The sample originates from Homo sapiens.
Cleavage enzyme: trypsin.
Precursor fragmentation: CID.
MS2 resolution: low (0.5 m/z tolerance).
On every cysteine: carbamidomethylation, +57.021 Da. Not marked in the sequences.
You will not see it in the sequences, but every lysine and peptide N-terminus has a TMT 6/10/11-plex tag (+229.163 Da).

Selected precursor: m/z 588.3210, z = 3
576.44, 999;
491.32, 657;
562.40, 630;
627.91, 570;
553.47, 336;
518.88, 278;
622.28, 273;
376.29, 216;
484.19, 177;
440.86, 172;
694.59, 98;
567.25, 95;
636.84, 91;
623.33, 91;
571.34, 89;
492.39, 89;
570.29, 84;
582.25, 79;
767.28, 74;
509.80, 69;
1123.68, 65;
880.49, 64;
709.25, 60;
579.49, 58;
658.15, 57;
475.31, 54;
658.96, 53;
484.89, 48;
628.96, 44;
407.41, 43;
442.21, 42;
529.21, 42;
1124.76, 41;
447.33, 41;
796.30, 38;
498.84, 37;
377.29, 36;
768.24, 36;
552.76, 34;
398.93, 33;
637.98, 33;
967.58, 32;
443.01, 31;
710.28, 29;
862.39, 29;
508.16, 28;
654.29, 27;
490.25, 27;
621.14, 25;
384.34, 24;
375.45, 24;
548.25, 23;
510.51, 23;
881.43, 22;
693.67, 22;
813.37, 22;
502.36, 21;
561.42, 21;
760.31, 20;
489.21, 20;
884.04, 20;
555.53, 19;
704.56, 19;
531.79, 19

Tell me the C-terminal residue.
Lysine, written K.

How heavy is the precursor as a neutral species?
The expression (m/z − 1.00728) × 3 evaluates to 1761.941 Da.

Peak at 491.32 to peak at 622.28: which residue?
The gap amounts to 130.96; the matching residue is methionine (M) at residue mass 131.04.

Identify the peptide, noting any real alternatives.
NYFLLSSSMDK
How sure: 99%
Other contenders: none

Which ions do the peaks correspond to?
y2 (491.32) | b8-H2O^2 (562.40) | b9-H2O^2 (627.91) | b7-H2O^2 (518.88) | y3 (622.28) | y1 (376.29) | b6^2 (484.19) | b5^2 (440.86) | b10^2 (694.59) | b9^2 (636.84) | y3 13C (623.33) | b8^2 (571.34) | y2 13C (492.39) | b4 (767.28) | b5 (880.49) | y4 (709.25) | y6^2 (442.21) | y5 (796.30) | y7^2 (498.84) | y1 13C (377.29) | b4 13C (768.24) | b6 (967.58) | b3 (654.29) | b5 13C (881.43)

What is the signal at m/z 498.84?
The ion observed at m/z 498.84 is y7^2. It represents the last 7 residues (LSSSMDK), charge 2+.

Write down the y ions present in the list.
y1, y2, y3, y4, y5, y6 and y7.

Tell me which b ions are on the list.
b3, b4, b5, b6, b8, b9 and b10.